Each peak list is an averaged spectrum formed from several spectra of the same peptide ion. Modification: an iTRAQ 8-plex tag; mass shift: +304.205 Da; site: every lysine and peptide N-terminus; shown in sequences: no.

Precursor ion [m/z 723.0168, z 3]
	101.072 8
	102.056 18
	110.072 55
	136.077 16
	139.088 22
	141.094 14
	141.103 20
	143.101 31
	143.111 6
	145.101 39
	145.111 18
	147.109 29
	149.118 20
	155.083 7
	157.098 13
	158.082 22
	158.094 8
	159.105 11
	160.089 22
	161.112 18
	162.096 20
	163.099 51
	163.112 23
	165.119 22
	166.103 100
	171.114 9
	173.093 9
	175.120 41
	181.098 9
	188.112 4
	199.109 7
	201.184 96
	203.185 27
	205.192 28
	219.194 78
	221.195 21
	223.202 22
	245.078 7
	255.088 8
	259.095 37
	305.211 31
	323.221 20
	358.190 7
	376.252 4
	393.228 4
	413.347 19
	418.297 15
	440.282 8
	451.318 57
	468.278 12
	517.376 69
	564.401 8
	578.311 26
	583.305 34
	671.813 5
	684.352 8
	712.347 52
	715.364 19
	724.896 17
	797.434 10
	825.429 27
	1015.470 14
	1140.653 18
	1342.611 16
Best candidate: YDELPTEGNEHGQAFR
Chance of being right: 99%
Mods: only the fixed ones | Formula: C87[13C]7H139N26[15N]O32 | Share of listed intensity explained: 28% | Bond coverage: 9 of 15 | Order not shown by the fragments: P5-E7, G8-E10, G12-Q13, A14-F15
What each peak is: 110.07 is immonium H; 712.35 is b3; 175.12 is y1; 583.31 is b2; 305.21 is tag ion; 825.43 is b4; 578.31 is y5; 715.36 is y6; 102.06 is immonium E; 1342.61 is y12; 136.08 is immonium Y; 1015.47 is y9; 468.28 is b1; 797.43 is a4; 158.09 is y1-17; 101.07 is immonium Q; 440.28 is a1; 684.35 is a3; 358.19 is y6^2; 671.81 is y12^2; 393.23 is y3

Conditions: The sample originates from Escherichia coli. Fragmented by HCD.